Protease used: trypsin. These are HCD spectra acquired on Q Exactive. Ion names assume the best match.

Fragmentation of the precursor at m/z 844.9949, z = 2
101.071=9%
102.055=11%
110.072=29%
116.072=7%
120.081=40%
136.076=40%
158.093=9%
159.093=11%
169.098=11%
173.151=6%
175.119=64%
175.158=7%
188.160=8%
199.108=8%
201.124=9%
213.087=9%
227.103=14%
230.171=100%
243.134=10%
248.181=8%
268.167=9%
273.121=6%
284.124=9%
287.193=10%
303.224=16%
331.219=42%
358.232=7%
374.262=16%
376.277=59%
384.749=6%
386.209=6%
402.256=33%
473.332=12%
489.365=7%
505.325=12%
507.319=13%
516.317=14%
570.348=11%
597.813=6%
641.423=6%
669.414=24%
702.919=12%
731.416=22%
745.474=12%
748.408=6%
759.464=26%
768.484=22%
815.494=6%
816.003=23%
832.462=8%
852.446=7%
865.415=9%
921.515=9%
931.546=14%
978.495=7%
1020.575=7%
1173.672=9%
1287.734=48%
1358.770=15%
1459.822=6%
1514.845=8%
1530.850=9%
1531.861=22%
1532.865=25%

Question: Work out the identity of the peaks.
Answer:
102.055: Imm-E
136.076: Imm-Y
158.093: y1-NH3
175.119: y1
230.171: tag ion
268.167: internal PAV
273.121: y2-NH3
303.224: a1
331.219: b1
374.262: a2
386.209: y3-NH3
402.256: b2
516.317: y4
570.348: b4
641.423: a5
669.414: b5
768.484: b6
931.546: b7
1020.575: y8
1173.672: b9
1287.734: y11
1358.770: y12

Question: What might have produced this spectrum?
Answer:
1. [+229.1629]-TAPAVVYIEILDR, secure

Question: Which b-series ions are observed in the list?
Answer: b1, b2, b4, b5, b6, b7 and b9.